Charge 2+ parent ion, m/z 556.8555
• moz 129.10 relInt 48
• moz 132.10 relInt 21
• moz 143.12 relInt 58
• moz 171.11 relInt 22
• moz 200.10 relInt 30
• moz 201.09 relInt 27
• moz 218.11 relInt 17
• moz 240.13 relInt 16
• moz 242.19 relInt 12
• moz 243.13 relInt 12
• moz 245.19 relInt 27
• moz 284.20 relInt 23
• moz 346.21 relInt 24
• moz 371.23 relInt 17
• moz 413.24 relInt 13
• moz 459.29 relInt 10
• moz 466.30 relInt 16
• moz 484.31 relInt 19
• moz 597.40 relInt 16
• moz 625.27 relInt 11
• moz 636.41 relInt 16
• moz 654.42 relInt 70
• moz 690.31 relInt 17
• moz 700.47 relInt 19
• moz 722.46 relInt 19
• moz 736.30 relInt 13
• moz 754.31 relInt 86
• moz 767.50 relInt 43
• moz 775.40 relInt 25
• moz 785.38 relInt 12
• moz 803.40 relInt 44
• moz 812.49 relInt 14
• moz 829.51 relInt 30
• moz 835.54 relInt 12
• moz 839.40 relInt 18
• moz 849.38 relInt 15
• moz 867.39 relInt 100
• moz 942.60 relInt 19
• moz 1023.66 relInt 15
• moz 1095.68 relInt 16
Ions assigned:
143.12	a(2)
171.11	b(2)
200.10	y(2)-18
201.09	y(2)-17
218.11	y(2)
242.19	int KI
243.13	int LE
284.20	b(3)
346.21	y(3)
371.23	int LEK
413.24	b(4)
459.29	y(4)
484.31	int LLEK
636.41	b(6)-18
654.42	b(6)
700.47	y(6)
767.50	b(7)
812.49	y(7)-17
829.51	y(7)
942.60	y(8)
1023.66	b(9)
Leading candidate: GLLEKIIKQA
Conf.: near certain, 99%
Formula: C51H93N13O14
Calculated monoisotopic mass: 1111.6965 Da
Error: -0.0 ppm
Protein's organism: Homo sapiens
Precursor neutral mass: 1111.696 Da

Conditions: Derived from Homo sapiens. Sample details: run type: fraction series; strain: SK-N-MC expressing HLA-A*02:01; material: cells; health: Ewing sarcoma; treatment: untreated; extract: HLA class I peptides (bb7.2 immunoprecipitation); fraction: 9. No protease was used to prepare these peptides. Tandem mass spectra were obtained on Orbitrap Fusion.